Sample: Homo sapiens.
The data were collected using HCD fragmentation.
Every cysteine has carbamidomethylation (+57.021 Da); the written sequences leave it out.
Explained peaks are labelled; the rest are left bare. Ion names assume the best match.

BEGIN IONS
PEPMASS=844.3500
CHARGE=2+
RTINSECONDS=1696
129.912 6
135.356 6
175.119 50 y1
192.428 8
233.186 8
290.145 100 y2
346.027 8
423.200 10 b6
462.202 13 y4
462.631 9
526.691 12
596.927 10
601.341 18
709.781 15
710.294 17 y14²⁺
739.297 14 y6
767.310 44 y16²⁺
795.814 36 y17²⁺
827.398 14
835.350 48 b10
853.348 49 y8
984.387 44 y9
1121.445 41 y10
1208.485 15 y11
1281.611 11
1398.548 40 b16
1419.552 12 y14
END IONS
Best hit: PGGGPGGSHMGGNYGDDR (confidence 0.99)
Modifications: none | Elemental formula: C67H98N24O26S | Theoretical neutral mass: 1686.6805 Da | Precursor mass error: +2.9 ppm | Bonds covered: 12 of 17 | Species: Homo sapiens | Precursor neutral mass: 1686.685 Da | Residues the ladder does not order: P5-G6, N13-Y14, G15-D16